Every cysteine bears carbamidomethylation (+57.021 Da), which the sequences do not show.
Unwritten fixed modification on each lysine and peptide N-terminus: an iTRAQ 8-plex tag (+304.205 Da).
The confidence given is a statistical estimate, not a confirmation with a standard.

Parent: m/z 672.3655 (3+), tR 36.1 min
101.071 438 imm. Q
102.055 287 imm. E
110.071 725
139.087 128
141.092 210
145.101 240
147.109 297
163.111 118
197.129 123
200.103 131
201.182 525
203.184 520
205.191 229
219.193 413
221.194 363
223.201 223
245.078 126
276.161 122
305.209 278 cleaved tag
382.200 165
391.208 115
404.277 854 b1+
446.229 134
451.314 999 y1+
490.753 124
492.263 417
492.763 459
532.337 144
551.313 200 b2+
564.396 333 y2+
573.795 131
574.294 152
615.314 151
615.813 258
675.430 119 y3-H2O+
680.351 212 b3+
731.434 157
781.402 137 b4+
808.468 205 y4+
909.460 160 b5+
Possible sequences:
* VM(ox)ETQAQVDELK, 99%
Mods: oxidation on M2; Chemical formula: C72[13C]14H147N21[15N]2O29S; Precursor error: -5.9 ppm; Intensity explained: 38%; Protein: Vesicle-associated membrane protein 7 (VAMP7, A0A452DK13); Organism: Capra hircus

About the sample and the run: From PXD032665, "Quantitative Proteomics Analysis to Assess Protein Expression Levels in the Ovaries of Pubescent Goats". The biological material was derived from Capra hircus. Sample conditions: strain: Anhui white goat; material: ovary; itraq mix: prepubertal and pubertal ovaries. Protease used: trypsin. What were the spectra measured on? Q Exactive HF.